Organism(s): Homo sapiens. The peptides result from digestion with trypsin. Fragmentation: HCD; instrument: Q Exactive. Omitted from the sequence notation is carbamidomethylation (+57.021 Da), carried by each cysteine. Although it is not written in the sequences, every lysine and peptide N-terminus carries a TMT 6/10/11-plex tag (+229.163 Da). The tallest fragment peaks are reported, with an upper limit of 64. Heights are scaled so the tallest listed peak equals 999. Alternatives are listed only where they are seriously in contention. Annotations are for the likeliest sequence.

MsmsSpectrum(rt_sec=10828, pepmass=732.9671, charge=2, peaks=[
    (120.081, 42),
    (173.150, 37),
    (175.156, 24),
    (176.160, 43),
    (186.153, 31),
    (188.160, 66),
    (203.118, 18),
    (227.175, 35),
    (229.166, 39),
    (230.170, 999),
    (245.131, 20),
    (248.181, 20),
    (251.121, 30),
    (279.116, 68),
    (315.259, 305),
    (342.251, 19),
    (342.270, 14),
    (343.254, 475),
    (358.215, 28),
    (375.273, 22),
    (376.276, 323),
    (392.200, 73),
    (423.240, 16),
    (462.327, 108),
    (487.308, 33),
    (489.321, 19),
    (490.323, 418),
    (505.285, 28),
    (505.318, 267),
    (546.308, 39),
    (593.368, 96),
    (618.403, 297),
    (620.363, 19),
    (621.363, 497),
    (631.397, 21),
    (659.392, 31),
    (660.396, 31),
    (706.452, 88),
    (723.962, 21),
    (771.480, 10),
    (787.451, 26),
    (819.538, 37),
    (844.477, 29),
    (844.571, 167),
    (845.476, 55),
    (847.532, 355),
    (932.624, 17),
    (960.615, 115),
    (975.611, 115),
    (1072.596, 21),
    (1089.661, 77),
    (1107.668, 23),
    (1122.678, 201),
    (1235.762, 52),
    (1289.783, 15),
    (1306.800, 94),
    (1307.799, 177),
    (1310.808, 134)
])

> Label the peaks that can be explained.
376.28 y1 +K; 505.32 y2 +E; 618.40 y3 +L; 844.57 y5 +LL; 975.61 y6 +M; 1122.68 y7 +F; 343.25 b1 +L; 490.32 b2 +F; 621.36 b3 +M; 847.53 b5 +LL; 960.62 b6 +L; 1089.66 b7 +E; 487.31 y2-18; 315.26 a1; 462.33 a2; 593.37 a3; 819.54 a5; 932.62 a6; 723.96 parent-18^2; 227.18 internal LL; 245.13 internal ML; 251.12 internal FM-28; 279.12 internal FM; 358.22 internal MLL; 392.20 internal FML; 505.29 internal FMLL; 120.08 F immonium; 230.17 cleaved tag

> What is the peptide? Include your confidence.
{"LFMLLLEK": "99%"}

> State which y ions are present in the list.
y1, y2, y3, y5, y6 and y7.

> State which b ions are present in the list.
b1, b2, b3, b5, b6 and b7.

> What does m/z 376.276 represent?
Assignment for m/z 376.276: y1, i.e. the last residue (K), charge 1+.